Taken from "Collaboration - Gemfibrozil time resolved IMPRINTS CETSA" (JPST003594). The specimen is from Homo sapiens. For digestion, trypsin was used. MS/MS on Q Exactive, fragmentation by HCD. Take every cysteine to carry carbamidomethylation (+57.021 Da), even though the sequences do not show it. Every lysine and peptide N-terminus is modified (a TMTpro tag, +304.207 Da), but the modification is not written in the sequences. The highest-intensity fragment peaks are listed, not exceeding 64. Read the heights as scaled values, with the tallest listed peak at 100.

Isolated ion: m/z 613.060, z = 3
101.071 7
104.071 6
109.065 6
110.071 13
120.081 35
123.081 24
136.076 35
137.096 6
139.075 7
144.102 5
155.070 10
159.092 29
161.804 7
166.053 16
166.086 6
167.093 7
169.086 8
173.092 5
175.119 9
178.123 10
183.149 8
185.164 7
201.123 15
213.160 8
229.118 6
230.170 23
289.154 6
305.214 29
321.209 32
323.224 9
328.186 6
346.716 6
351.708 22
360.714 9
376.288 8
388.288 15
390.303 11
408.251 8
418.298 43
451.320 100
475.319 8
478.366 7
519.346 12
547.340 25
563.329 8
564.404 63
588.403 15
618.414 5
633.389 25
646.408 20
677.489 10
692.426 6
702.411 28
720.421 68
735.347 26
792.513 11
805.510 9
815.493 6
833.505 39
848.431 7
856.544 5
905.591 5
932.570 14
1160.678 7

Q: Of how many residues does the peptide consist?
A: 11 residues.

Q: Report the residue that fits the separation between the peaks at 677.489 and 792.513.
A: The distance between the peaks is 115.024, which fits the residue mass of aspartate (D), 115.027.

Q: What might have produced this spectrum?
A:
* ITNSLVLDIIK	99%

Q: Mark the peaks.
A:
internal LV-CO	185.164
internal SL	201.123
internal LV	213.160
internal LD	229.118
cleaved tag	305.214
internal VLD	328.186
a1	390.303
b1	418.298
y1	451.320
b2	519.346
y2	564.404
b3	633.389
y3	677.489
a4	692.426
b4-H2O	702.411
b4	720.421
y4	792.513
a5	805.510
b5-H2O	815.493
b5	833.505
y5	905.591
b6	932.570
b8	1160.678

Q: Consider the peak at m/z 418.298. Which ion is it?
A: The peak at m/z 418.298 is b1: the first residue (I), charge 1+.

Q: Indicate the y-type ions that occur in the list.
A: y1, y2, y3, y4 and y5.

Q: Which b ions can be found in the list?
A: b1, b2, b3, b4, b5, b6 and b8.

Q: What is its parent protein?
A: O-phosphoseryl-tRNA(Sec) selenium transferase (SEPSECS, Q9HD40), residues 117 to 127.